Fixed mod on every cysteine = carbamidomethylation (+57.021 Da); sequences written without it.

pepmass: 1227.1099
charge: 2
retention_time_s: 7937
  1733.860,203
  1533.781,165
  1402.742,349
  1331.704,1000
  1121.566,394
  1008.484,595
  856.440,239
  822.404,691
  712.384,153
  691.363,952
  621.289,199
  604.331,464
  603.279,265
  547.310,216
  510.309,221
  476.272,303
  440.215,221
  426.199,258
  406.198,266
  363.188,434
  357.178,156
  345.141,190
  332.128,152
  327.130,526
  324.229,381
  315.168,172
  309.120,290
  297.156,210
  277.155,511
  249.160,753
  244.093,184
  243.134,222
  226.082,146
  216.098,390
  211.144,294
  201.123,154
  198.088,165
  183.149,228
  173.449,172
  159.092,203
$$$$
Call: YLENTVAEMAPILWMSGALSEK
Assignment confidence: almost certain, 99%
Modifications: none
Formula: C110H173N25O34S2
Monoisotopic mass: 2452.2018 Da
Matched intensity: 90%
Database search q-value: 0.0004
Protein match: Anaerobic ribonucleoside-triphosphate reductase (nrdD, D5RA83)
Location: 471-492
Precursor neutral mass: 2452.205 Da
Peaks accounted for: 1331.704 = y_12, 691.363 = y_7, 249.160 = a_2, 822.404 = y_8, 1008.484 = y_9, 327.130 = ENT-H2O internal, 277.155 = b_2, 604.331 = y_6, 363.188 = y_3, 1121.566 = y_10, 216.098 = NT internal, 324.229 = PIL internal, 1402.742 = y_13, 476.272 = y_4, 211.144 = PI internal, 406.198 = b_3, 603.279 = b_5-H2O, 183.149 = PI-CO internal, 243.134 = LE internal, 510.309 = PILW internal, 547.310 = y_5, 297.156 = NTV-H2O internal, 1733.860 = y_16, 159.092 = imm W, 621.289 = b_5, 345.141 = ENT internal, 244.093 = EN internal, 315.168 = NTV internal, 1533.781 = y_14, 198.088 = NT-H2O internal, 357.178 = LEN internal, 201.123 = TV internal, 332.128 = AEM internal, 226.082 = EN-H2O internal

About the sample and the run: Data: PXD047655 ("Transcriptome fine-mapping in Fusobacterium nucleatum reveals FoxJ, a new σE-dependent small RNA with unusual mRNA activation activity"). The specimen is from Fusobacterium nucleatum subsp. nucleatum ATCC 23726. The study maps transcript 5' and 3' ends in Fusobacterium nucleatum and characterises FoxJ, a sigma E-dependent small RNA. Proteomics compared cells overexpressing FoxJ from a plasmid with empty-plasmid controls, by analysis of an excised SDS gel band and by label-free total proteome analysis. Experimental condition: strain: ATCC 23726; material: cells; genome: NZ_CP028109.1. The protease used was trypsin. Which instrument and fragmentation? Orbitrap Fusion and HCD.